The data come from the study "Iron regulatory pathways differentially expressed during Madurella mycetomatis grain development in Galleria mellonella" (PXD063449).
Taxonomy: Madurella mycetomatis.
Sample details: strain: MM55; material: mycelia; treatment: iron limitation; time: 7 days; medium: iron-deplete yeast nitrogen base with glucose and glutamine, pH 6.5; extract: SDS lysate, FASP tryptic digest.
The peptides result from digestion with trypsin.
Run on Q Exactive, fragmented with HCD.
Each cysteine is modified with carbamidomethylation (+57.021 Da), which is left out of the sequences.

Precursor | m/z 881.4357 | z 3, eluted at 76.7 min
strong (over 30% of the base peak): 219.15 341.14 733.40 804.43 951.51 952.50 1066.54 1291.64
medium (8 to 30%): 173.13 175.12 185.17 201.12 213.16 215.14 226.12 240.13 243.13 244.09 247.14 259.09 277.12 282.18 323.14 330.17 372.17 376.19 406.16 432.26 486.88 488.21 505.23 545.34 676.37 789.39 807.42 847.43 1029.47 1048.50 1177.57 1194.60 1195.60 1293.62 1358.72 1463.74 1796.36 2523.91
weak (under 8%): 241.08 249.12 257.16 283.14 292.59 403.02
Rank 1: VFEEIEKGTFGNPQDFAGMISAVR
Est. probability: 0.99
PTMs: none
Calculated monoisotopic mass: 2641.2846 Da
Intensity explained: 76%
Backbone bonds with an ion: 13 of 23
From protein: Alpha-1,4 glucan phosphorylase (MMYC01_204642, A0A175W322)
Position in protein: 791-814
Neutral mass: 2641.285 Da
Stretches of unproven order: V1-F2, I5-N12, S21-V23
Peak annotations:
173.13  IS-CO internal
175.12  y1
201.12  IS internal
215.14  EI-CO internal
219.15  a2
226.12  PQ internal
241.08  EE-H2O internal
243.13  EI internal
244.09  QD internal
247.14  b2
249.12  TF internal
257.16  y2-NH3
259.09  EE internal
277.12  FE internal
341.14  PQD internal
372.17  EEI internal
376.19  b3
406.16  FEE internal
432.26  y4
505.23  b4
545.34  y5
676.37  y6
733.40  y7
804.43  y8
951.51  y9
1066.54  y10
1177.57  y11-NH3
1194.60  y11
1195.60  y11 isotope
1291.64  y12